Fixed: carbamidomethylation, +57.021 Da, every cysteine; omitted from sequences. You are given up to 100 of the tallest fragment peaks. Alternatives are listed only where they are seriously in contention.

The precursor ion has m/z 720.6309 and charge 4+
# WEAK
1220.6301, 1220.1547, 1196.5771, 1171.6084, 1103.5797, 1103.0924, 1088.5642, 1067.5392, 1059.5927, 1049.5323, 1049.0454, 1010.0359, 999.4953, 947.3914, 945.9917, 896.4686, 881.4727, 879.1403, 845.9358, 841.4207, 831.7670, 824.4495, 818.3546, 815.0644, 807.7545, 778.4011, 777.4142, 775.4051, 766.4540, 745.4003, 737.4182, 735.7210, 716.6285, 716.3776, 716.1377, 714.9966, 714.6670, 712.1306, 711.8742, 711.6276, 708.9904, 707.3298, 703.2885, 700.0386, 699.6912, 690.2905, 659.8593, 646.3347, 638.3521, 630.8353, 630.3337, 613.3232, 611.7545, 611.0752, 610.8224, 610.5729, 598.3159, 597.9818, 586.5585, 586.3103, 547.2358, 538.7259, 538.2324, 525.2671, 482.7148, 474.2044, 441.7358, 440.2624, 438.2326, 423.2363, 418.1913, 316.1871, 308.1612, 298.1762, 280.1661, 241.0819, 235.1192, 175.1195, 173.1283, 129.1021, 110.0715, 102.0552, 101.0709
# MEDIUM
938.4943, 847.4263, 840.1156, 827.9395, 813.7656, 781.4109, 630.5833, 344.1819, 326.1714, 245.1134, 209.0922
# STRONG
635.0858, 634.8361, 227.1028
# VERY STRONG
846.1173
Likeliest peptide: [+42.0106]-TTVPPHSVQVHTTTHRYEAGVVPPAR
ID confidence: 0.99
Modifications: acetylation on the N-terminus; Calculated mass: 2878.4838 Da; Error: +3.7 ppm; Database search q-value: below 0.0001; Observed mass: 2878.494 Da
Fragment annotation:
101.0709	Imm-Q
102.0552	Imm-E
110.0715	Imm-H
175.1195	y1
227.1028	b2-H2O
235.1192	int PH
245.1134	b2
280.1661	int TVP-H2O
298.1762	int TVP
316.1871	a3
326.1714	b3-H2O
344.1819	b3
423.2363	y4-NH3
440.2624	y4
597.9818	y16 3+
598.3159	y16 3+ iso1
613.3232	b11 2+
634.8361	y23 4+
635.0858	y23 4+ iso1
646.3347	int PPHSVQ
716.1377	parent-H2O 4+
716.3776	parent-NH3 4+
716.6285	parent-NH3 4+ iso1
735.7210	y20 3+
766.4540	y8
777.4142	y14 2+
781.4109	y21 3+
813.7656	y22 3+
827.9395	y15 2+
846.1173	y23 3+
879.1403	y24 3+
896.4686	y16 2+
945.9917	y17 2+
1010.0359	y18 2+
1088.5642	b10
1103.0924	y20 2+
1171.6084	y21 2+
1220.1547	y22 2+
1220.6301	b22 2+
Probably mixed in: QGQHQQQEEEGGSVLSGFSK/3 at m/z 720.67, with y4 438.2326, y5 525.2671, y6 638.3521, y7 737.4182, y8 824.4495, y9 881.4727, y10 938.4943, y11 1067.5392, y12 1196.5771

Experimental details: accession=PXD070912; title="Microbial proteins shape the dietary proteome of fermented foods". Conditions of this sample: material: tempeh; extract: SDS lysate, S-Trap tryptic peptides. Proteolytic enzyme: trypsin. Mass spectrometer: Orbitrap Exploris 480. Fragmentation method: HCD.